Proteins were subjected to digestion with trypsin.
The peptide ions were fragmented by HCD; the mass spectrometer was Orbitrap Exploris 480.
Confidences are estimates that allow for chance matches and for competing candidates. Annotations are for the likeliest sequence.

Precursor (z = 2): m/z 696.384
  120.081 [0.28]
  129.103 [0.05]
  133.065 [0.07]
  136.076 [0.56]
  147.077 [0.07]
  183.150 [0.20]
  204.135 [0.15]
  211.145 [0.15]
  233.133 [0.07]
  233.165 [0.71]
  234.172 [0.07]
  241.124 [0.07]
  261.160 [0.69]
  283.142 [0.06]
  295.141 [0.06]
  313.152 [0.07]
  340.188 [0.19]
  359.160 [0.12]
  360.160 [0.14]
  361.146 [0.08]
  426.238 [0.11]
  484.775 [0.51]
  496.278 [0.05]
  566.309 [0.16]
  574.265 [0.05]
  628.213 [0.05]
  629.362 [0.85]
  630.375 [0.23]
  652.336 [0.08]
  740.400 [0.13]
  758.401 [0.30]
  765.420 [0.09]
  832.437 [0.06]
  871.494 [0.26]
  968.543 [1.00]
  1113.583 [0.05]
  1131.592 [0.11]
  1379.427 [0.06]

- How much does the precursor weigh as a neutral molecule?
  By the relation M = (m/z − 1.00728) × 2, M is 1390.753 Da.

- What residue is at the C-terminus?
  Lysine, symbol K.

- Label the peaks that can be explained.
  968.543 (y9) | 629.362 (y6) | 233.165 (a2) | 261.160 (b2) | 136.076 (imm Y) | 484.775 (y9++) | 758.401 (y7) | 120.081 (imm F) | 871.494 (y8) | 183.150 (internal PL-CO) | 340.188 (internal PLE) | 566.309 (y10++) | 204.135 (y2) | 211.145 (internal PL) | 740.400 (y7-H2O) | 426.238 (internal PSQI) | 652.336 (internal PLEPSQ) | 313.152 (internal PSQ) | 295.141 (internal PSQ-H2O) | 129.103 (y1-H2O)

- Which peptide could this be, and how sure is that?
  {"LFYPLEPSQIGK": "99%"}

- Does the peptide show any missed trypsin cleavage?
  None present.

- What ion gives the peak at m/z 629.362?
  m/z 629.362, ion y6, the last 6 residues (PSQIGK), charge 1+.